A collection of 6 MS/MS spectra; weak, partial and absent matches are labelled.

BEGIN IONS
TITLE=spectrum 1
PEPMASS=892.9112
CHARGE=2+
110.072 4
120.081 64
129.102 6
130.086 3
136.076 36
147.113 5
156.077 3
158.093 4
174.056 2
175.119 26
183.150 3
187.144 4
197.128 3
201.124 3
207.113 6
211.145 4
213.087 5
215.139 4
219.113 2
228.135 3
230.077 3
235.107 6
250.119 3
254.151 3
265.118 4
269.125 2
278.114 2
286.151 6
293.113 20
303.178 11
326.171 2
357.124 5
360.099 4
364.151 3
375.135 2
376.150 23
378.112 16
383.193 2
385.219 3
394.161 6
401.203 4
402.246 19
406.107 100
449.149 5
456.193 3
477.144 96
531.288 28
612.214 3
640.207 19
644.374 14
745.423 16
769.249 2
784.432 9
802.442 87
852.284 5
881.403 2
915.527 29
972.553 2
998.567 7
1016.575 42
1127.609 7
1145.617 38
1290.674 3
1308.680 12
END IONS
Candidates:
1. C[Pyro-carbamidomethyl]DFAYETLGTIEVQR, probability 70%
Assignments:
- 406.107: b3+
- 477.144: b4+
- 802.442: y7+
- 120.081: immonium F
- 1016.575: y9+
- 1145.617: y10+
- 136.076: immonium Y
- 915.527: y8+
- 531.288: y4+
- 175.119: y1+
- 376.150: int. YET-H2O
- 293.113: int. YE
- 402.246: y3+
- 640.207: b5+
- 378.112: a3+
- 745.423: y6+
- 644.374: y5+
- 1308.680: y11+
- 303.178: y2+
- 784.432: y7-H2O+
- 1127.609: y10-H2O+
- 998.567: y9-H2O+
- 235.107: int. AY
- 286.151: y2-NH3+
- 394.161: int. YET
- 207.113: int. AY-CO
- 852.284: b7-H2O+
- 449.149: a4+
- 401.203: int. ETLG
- 158.093: y1-NH3+
- 215.139: int. TL
- 187.144: int. TL-CO
- 265.118: int. YE-CO
- 197.128: int. TL-H2O
- 612.214: a5+
- 228.135: int. VQ
- 385.219: y3-NH3+
- 364.151: int. AYE
- 1290.674: y11-H2O+
- 769.249: b6+
- 219.113: int. FA

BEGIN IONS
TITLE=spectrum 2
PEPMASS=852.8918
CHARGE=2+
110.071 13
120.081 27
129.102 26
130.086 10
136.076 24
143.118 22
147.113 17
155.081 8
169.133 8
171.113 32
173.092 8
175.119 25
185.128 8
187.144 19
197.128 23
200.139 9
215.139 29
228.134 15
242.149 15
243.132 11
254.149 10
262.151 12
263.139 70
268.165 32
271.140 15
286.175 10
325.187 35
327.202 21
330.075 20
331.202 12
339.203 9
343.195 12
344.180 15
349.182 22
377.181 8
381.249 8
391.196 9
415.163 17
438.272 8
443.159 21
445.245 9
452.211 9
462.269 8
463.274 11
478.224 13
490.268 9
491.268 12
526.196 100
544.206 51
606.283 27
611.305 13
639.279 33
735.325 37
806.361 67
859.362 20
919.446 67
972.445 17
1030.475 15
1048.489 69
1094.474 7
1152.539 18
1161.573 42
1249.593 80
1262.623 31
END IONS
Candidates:
1. C[Pyro-carbamidomethyl]DALTLELAEQESSR, probability 70%
Assignments:
- 526.196: b5-H2O+
- 1048.489: y9+
- 919.446: y8+
- 806.361: y7+
- 544.206: b5+
- 1161.573: y10+
- 735.325: y6+
- 639.279: b6-H2O+
- 268.165: int. ALT-H2O
- 1262.623: y11+
- 215.139: int. LT
- 606.283: y5+
- 175.119: y1+
- 197.128: int. LT-H2O
- 349.182: y3+
- 443.159: b4+
- 330.075: b3+
- 187.144: int. LT-CO
- 415.163: a4+
- 1030.475: y9-H2O+
- 344.180: int. TLE
- 478.224: y4+
- 262.151: y2+
- 243.132: int. LE
- 286.175: int. ALT
- 185.128: int. AL

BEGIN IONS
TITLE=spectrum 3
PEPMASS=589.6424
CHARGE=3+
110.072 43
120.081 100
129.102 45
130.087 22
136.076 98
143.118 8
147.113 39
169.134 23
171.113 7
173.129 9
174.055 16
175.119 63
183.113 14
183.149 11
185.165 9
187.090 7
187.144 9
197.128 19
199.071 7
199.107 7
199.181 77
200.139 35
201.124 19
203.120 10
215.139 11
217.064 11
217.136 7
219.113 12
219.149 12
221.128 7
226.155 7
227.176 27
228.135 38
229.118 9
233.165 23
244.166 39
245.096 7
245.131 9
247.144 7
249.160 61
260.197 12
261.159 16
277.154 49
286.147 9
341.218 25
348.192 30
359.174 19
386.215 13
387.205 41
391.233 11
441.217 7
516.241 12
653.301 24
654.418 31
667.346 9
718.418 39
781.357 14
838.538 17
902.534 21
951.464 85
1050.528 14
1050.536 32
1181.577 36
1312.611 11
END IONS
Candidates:
1. LLNLMMVGLQHEPDR isolated at M+1, probability 90%
2. LINLMMVGLQHEPDR isolated at M+1, probability 10%
These differ only by I and L, which have the same mass.
Modified residues: none
Chemical formula: C76H128N22O22S2
Explained intensity: 30%
Residues whose order the peaks leave open: G8-L9, E12-D14
Assignments (best match):
- 951.464: y8+
- 199.181: a2+
- 175.119: y1+
- 110.072: immonium H
- 1181.577: y10+
- 1050.536: y9+
- 227.176: b2+
- 341.218: b3+
- 653.301: y5+
- 359.174: int. NLM
- 781.357: y6+
- 516.241: y4+
- 1312.611: y11+

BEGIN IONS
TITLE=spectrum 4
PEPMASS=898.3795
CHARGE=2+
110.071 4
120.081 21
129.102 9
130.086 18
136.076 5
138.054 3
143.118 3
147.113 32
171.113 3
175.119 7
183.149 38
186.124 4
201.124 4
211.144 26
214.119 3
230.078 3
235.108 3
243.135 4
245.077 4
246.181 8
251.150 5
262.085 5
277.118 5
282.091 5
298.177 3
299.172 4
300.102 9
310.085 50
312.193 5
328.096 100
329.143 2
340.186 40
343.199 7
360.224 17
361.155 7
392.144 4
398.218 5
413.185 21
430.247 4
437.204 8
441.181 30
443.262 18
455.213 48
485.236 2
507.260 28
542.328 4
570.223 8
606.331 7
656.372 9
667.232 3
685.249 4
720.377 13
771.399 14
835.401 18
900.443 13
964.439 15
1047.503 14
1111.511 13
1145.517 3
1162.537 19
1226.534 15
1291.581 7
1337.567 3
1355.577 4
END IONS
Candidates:
1. C[Pyro-carbamidomethyl]SPLEDFEDNVM[Oxidation]NVK, probability 70%
Assignments:
- 328.096: b3+
- 310.085: b3-H2O+
- 455.213: int. PLED
- 340.186: int. PLE
- 183.149: int. PL-CO
- 147.113: y1+
- 441.181: b4+
- 507.260: y4+
- 211.144: int. PL
- 120.081: immonium F
- 413.185: a4+
- 1162.537: y10-CH4SO+
- 130.086: y1-NH3+
- 443.262: y4-CH4SO+
- 835.401: y7+
- 360.224: y3+
- 1226.534: y10+
- 964.439: y8+
- 771.399: y7-CH4SO+
- 900.443: y8-CH4SO+
- 720.377: y6+
- 1111.511: y9+
- 129.102: y1-H2O+
- 300.102: a3+
- 656.372: y6-CH4SO+
- 570.223: b5+
- 246.181: y2+
- 1291.581: y11-CH4SO+
- 361.155: int. NVM[Oxidation]
- 606.331: y5+
- 343.199: y3-NH3+
- 277.118: int. FE
- 262.085: int. M[Oxidation]N
- 1355.577: y11+
- 542.328: y5-CH4SO+
- 392.144: int. EDF
- 685.249: b6+
- 245.077: int. ED
- 186.124: int. NV-CO
- 243.135: int. LE
- 214.119: int. NV
- 230.078: int. DN
- 298.177: int. SPL
- 1337.567: y11-H2O+

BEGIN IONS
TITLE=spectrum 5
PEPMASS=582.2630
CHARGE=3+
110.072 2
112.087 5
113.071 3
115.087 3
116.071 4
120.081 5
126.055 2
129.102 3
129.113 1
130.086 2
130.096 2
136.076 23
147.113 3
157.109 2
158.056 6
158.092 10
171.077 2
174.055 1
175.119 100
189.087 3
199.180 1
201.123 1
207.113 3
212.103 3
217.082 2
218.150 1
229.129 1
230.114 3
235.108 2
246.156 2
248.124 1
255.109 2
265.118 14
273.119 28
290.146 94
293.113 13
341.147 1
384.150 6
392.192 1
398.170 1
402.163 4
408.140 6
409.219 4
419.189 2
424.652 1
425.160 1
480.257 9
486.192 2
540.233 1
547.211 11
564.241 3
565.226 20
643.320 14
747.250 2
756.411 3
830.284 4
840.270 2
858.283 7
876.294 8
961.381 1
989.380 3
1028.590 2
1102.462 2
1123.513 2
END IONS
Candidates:
1. ESYIESELIYAYAR, carrying a calcium ion in place of two protons (+37.947 Da) at an undetermined site, probability 90%
Assignments:
- 175.119: y1+
- 136.076: immonium Y
- 643.320: y5+
- 158.092: y1-NH3+
- 480.257: y4+
- 876.294: b7+
- 858.283: b7-H2O+
- 112.087: immonium R-NH3
- 409.219: y3+
- 989.380: b8+
- 189.087: a2+
- 756.411: y6+
- 207.113: int. YA-CO
- 235.108: int. YA
- 157.109: y1-H2O+
- 217.082: b2+
- 1123.513: y9+
- 1102.462: b9+
- 246.156: y2+
- 129.113: immonium R
- 229.129: y2-NH3+
- 392.192: y3-NH3+
- 398.170: int. YAY
- 961.381: a8+

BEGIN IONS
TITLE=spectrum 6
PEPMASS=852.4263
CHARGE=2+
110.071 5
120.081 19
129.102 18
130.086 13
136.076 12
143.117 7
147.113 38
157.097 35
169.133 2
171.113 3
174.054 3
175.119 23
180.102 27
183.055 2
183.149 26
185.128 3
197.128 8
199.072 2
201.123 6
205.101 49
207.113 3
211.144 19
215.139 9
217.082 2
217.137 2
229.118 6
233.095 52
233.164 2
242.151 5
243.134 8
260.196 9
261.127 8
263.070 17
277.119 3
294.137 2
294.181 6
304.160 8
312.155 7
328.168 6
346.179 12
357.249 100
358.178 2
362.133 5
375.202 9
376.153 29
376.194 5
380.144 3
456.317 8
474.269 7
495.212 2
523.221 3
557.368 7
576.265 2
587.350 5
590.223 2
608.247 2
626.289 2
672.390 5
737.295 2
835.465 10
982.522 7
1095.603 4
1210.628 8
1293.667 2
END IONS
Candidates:
1. TMLM[Oxidation]DLFYDTVPIK isolated at M+1, probability 99%
Modified residues: oxidation on M4
Chemical formula: C78H123N15O23S2
Explained intensity: 72%
Residues whose order the peaks leave open: T1-M2
Assignments:
- 357.249: y3+
- 233.095: b2+
- 205.101: a2+
- 147.113: y1+
- 376.153: int. LM[Oxidation]D
- 183.149: int. PI-CO
- 211.144: int. PI
- 120.081: immonium F
- 129.102: y1-H2O+
- 263.070: int. M[Oxidation]D
- 130.086: y1-NH3+
- 346.179: b3+
- 136.076: immonium Y
- 835.465: y7+
- 260.196: y2+
- 197.128: int. VP
- 261.127: int. LM[Oxidation]
- 456.317: y4+
- 1210.628: y10+
- 982.522: y8+
- 557.368: y5+
- 229.118: int. DL
- 201.123: int. TV
- 328.168: b3-H2O+
- 362.133: int. YDT-H2O
- 672.390: y6+
- 1095.603: y9+
- 380.144: int. YDT
- 523.221: int. M[Oxidation]DLF
- 169.133: int. VP-CO
- 608.247: b5+
- 199.072: int. DT-H2O
- 590.223: b5-H2O+
- 217.082: int. DT
- 1293.667: y11-CH4SO+

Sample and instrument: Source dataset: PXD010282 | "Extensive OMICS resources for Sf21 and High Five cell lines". The study covers Spodoptera frugiperda and Trichoplusia ni. Proteogenomic resource study building genome assemblies and gene predictions for the insect cell lines Sf21 (Spodoptera frugiperda) and High Five (Trichoplusia ni). Deep proteomes of each cell line were acquired to validate predicted genes; there is no experimental treatment. Digestion was done with trypsin. Fragment peaks have been charge-reduced to 1+ wherever their charge could be determined.